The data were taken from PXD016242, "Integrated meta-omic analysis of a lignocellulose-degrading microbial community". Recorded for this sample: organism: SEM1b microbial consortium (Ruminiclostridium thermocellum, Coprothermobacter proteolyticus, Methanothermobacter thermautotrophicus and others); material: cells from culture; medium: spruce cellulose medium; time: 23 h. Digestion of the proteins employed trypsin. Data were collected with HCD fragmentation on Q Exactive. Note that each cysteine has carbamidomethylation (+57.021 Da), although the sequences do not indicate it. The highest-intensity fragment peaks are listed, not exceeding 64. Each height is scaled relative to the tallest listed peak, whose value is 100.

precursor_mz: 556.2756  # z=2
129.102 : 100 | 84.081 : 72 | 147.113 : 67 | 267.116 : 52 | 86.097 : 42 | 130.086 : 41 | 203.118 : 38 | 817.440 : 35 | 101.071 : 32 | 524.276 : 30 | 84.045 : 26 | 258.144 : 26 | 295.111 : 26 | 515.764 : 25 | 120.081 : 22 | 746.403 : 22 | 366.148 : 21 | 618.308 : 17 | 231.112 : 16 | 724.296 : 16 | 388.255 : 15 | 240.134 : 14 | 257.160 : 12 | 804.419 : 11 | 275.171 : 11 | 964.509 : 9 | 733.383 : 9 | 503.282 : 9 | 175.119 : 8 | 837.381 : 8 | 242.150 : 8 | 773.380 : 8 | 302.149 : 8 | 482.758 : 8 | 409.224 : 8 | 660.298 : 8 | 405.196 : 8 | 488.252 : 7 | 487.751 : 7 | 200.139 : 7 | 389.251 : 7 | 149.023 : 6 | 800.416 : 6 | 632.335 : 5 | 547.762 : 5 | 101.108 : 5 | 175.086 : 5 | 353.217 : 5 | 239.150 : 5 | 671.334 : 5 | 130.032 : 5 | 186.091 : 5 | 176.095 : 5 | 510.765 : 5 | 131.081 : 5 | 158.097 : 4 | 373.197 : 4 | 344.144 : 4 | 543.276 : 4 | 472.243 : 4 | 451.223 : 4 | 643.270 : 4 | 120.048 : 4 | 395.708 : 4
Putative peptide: M[Oxidation]FAKDDLQK [very strong, 99%]
Mods: oxidation on M1; Molecular formula: C48H78N12O16S; Precursor error: -1.2 ppm; Bonds covered: 8 of 8; Precursor neutral mass: 1110.537 Da
Assigned peaks: 147.113 y(1), 275.171 y(2), 388.255 y(3), 503.282 y(4), 618.308 y(5), 746.403 y(6), 817.440 y(7), 409.224 y(7)++, 964.509 y(8), 482.758 y(8)++, 295.111 b(2), 366.148 b(3), 724.296 b(6), 837.381 b(7), 129.102 y(1)-H2O, 130.086 y(1)-NH3, 257.160 y(2)-H2O, 258.144 y(2)-NH3, 800.416 y(7)-NH3, 231.112 b(2)-CH4SO, 302.149 b(3)-CH4SO, 660.298 b(6)-CH4SO, 773.380 b(7)-CH4SO, 120.048 a(1), 267.116 a(2), 524.276 precursor-CH4SO++, 547.762 precursor-NH3++, 200.139 internal AK, 242.150 internal LQ, 344.144 internal DDL, 472.243 internal KDDL, 84.045 Imm-Q-NH3, 84.081 Imm-K-NH3, 86.097 Imm-L/I, 101.071 Imm-Q, 101.108 Imm-K, 120.081 Imm-F